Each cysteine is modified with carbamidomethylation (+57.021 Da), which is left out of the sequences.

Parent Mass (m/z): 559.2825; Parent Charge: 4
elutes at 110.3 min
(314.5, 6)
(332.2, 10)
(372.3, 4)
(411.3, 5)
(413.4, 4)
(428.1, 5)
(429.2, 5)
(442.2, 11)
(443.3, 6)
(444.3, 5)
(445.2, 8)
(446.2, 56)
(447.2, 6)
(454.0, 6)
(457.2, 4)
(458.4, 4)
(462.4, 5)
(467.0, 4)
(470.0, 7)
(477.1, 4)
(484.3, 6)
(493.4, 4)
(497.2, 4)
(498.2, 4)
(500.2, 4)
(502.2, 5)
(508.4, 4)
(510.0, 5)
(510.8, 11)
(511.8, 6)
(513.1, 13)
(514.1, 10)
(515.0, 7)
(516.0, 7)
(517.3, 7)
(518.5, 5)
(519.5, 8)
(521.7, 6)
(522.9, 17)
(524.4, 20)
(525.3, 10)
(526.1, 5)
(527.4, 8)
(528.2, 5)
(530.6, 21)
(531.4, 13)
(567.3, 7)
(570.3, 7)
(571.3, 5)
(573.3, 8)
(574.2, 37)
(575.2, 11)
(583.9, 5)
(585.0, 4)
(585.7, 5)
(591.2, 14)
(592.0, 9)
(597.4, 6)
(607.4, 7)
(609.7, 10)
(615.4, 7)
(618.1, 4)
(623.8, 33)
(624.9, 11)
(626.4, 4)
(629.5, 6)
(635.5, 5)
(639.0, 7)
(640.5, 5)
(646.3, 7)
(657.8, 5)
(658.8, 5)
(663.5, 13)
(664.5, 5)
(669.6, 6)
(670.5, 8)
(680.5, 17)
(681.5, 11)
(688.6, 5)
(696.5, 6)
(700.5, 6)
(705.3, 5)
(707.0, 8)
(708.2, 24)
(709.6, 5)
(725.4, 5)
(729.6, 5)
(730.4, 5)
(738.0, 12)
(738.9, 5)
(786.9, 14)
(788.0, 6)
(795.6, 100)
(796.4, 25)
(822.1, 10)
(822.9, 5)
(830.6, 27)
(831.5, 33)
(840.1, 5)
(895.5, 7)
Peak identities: 332.2 -> y2 | 446.2 -> y3 | 574.2 -> y4 | 442.2 -> b7++ | 510.8 -> b8++ | 623.8 -> b10++ | 680.5 -> b11++ | 738.0 -> b12++ | 795.6 -> b13++ | 822.1 -> b14-H2O++ | 447.2 -> y3 iso1 | 575.2 -> y4 iso1
ID: NNFEHIQHIIIDDAQNFR(+10.01) [firm]
Modified residues: a heavy SILAC label on R18
Precursor mass error: +4.7 ppm
Intensity explained: 31%
Backbone bonds with an ion: 9 of 17
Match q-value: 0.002
Protein match: Schlafen family member 5 (SLFN5, Q08AF3)
Species: Homo sapiens
Residues the ladder does not order: N1-Q7, F17-R18

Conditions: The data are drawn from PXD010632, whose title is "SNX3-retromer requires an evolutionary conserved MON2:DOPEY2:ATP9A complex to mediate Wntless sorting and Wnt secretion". The origin of the sample is Homo sapiens. SILAC-labelled (light/medium/heavy) RPE-1 cells lysed in NP40 buffer; GFP nanotrap immunoisolation; pooled beads eluted in LDS buffer; SDS-PAGE separation; LC-MS/MS on LTQ Orbitrap Velos. Conditions of this sample: strain: RPE-1; material: cell lysate; extract: GFP nanotrap immunoprecipitation; silac channels: GFP (light), GFP-SNX3 (medium), GFP-SNX12 (heavy). Protease: trypsin. Run on LTQ Orbitrap Velos, fragmented with CID. The fragment scans are low resolution (about ±0.5 m/z).